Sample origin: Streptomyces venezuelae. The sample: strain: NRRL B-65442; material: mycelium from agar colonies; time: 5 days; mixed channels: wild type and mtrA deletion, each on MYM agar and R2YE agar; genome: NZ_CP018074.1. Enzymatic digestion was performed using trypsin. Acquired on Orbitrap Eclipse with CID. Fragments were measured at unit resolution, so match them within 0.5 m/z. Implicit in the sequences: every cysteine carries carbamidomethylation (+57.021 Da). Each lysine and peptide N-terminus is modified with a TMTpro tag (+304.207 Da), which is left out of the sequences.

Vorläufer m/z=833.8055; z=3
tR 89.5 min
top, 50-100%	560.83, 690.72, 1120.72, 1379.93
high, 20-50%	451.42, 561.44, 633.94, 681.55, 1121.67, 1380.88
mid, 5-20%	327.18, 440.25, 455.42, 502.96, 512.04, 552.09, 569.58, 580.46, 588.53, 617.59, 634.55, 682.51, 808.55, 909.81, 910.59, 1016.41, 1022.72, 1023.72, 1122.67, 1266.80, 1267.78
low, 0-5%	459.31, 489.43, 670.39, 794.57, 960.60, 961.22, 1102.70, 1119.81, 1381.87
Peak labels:
mz,ion
451.42,y1
580.46,y2
681.55,y3
794.57,y4
1120.72,y7
617.59,y8^2
489.43,b2
588.53,b3
808.55,b5
1022.72,b7
512.04,b7^2
569.58,b8^2
1266.80,b9
633.94,b9^2
1379.93,b10
690.72,b10^2
960.60,b15^2
1102.70,y7-18
1119.81,b8-18
1016.41,b16-18^2
682.51,y3 13C
1121.67,y7 13C
1267.78,b9 13C
1380.88,b10 13C
Putative IDs: {"LAVGYTLDEIPNDITEK": 0.90}
Modified residues: only the fixed ones; Molecular formula: C100[13C]14H185N21[15N]4O36; Monoisotopic mass: 2498.3765 Da; Precursor mass error: +7.3 ppm; Matched intensity: 71%; Bonds covered: 11 of 16; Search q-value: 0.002; Protein match: Carbamoyl phosphate synthase large chain (carB, A0A5P2C4J1); Location: 332-348; Precursor neutral mass: 2498.395 Da; Order not fixed by the main ion series: L1-A2, G4-Y5, T6-L7, P11-D13